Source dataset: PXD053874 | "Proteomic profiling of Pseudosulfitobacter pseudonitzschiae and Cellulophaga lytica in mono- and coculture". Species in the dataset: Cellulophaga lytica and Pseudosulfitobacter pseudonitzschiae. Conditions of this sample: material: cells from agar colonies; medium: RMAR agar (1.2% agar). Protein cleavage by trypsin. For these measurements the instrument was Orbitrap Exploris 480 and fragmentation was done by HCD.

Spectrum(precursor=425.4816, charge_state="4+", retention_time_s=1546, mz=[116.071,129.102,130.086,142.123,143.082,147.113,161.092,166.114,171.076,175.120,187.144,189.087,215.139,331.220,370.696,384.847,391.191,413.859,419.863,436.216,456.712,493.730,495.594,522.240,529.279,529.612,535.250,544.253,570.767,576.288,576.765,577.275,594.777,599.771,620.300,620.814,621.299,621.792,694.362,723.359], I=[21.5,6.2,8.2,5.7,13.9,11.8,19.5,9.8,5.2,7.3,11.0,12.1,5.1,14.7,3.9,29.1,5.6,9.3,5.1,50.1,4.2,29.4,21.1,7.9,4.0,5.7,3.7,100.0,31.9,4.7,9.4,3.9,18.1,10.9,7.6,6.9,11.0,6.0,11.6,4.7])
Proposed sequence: ITPFNRHEMLDVVK (prob. 90%)
Formula: C76H123N21O21S | Precursor mass error: +2.9 ppm | Explained intensity: 15% | Organism: Cellulophaga lytica | Order taken from the database: F4-V13
Explained peaks: y1-H2O at 129.10; y1-NH3 at 130.09; y1 at 147.11; a2 at 187.14; b2 at 215.14; y12+++ at 495.59; y13+++ at 529.28; y13+++ 13C at 529.61; y11++ at 694.36